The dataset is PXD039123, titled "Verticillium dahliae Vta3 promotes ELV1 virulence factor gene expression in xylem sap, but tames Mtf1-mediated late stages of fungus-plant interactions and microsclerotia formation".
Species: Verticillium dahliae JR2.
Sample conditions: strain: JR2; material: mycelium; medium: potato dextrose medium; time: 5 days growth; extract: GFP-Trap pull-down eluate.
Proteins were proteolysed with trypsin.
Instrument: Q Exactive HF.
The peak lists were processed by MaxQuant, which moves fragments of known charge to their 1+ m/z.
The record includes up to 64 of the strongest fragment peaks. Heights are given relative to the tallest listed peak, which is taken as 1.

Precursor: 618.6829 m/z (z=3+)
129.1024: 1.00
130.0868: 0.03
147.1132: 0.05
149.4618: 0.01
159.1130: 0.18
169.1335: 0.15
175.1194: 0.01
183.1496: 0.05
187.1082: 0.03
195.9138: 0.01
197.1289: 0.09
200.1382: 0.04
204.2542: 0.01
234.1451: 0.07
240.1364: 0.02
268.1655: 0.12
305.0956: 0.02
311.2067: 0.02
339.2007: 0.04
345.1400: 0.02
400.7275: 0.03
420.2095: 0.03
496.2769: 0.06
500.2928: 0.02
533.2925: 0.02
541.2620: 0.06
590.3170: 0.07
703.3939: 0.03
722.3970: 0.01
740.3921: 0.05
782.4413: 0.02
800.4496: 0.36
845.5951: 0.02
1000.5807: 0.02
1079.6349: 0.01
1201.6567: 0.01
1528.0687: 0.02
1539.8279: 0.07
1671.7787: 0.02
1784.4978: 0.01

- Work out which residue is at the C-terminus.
  The residue is lysine (K).

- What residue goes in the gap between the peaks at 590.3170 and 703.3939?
  A gap of 113.0769 fits leucine or isoleucine (L/I), residue mass 113.0841.

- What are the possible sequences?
  SVKPVAASDAKPLGLDASK - near certain

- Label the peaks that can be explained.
  y1: 147.1132
y2: 234.1451
y4: 420.2095
y5: 533.2925
y6: 590.3170
y7: 703.3939
y8: 800.4496
y8 2+: 400.7275
y10 2+: 500.2928
y12: 1201.6567
y16: 1539.8279
b2: 187.1082
y1-H2O: 129.1024
y1-NH3: 130.0868
y8-H2O: 782.4413
a2: 159.1130
PVA internal: 268.1655
PVAA internal: 339.2007
AASD internal: 345.1400
PLGLD internal: 496.2769
PVAASD internal: 541.2620

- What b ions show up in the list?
  b2.

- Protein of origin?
  Branched-chain-amino-acid aminotransferase (BJF96_g2961, A0A2J8DJJ2), residues 35 to 53.

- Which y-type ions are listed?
  y1, y2, y4, y5, y6, y7, y8, y10, y12 and y16.